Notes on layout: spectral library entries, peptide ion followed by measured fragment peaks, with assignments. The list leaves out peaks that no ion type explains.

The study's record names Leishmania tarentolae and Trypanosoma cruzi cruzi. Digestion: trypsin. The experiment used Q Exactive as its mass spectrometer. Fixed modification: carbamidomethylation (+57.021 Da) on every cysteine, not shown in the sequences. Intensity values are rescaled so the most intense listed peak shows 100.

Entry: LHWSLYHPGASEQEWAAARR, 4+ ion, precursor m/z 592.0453
175.119	25	y1
223.155	33	a2
226.119	4	int(PGA)
235.121	5	int(HP)
251.150	100	b2
256.109	7	int(WS-H2O)
273.135	5	int(YH-CO)
274.117	7	int(WS)
296.151	7	int(HW-CO)
301.129	9	int(YH)
324.145	10	int(HW)
365.708	5	y6^2
369.192	12	int(WSL-H2O)
385.232	3	y3-NH3
387.204	4	int(WSL)
414.214	5	int(LYH)
437.230	13	b3
442.194	4	int(PGASE)
456.268	6	y4-NH3
476.905	4	y13^3
501.247	6	int(SLYH)
506.252	3	b4-H2O
524.261	6	b4
527.304	6	y5-NH3
544.333	4	y5
619.337	7	b5-H2O
637.343	6	b5
637.814	4	y11^2
666.330	12	y12^2
713.384	4	y6-NH3
714.853	33	y13^2
730.414	4	y6
772.417	4	a6
782.400	3	b6-H2O
783.391	4	y14^2
800.411	15	b6
909.473	4	a7
937.460	3	b7
Confidence: almost certain

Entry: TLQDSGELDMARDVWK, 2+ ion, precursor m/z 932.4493
129.102	10	y1-H2O
130.086	16	y1-NH3
147.113	31	y1
159.092	33	imm. W
187.072	3	int(GE)
187.144	100	a2
215.139	35	b2
242.149	8	int(LQ)
244.093	28	int(QD)
274.103	3	int(SGE)
286.154	2	int(VW)
313.114	4	int(QDS-H2O)
315.182	3	y2-H2O
316.165	8	y2-NH3
325.185	3	b3-H2O
331.124	4	int(QDS)
333.192	50	y2
343.198	10	b3
357.177	4	int(LQD)
432.261	14	y3
458.225	10	b4
545.261	6	b5
547.286	5	y4
703.387	5	y5
774.425	10	y6
905.463	30	y7
959.429	3	b9
1003.475	4	y8-NH3
1020.491	19	y8
1133.576	22	y9
1262.623	9	y10
1319.644	23	y11
1388.655	4	y12-H2O
1406.674	29	y12
1432.650	19	b13
1503.697	8	y13-H2O
1521.703	38	y13
1531.699	21	b14
1631.747	4	y14-H2O
1632.722	9	y14-NH3
1649.769	11	y14
1717.783	9	b15
Confidence: almost certain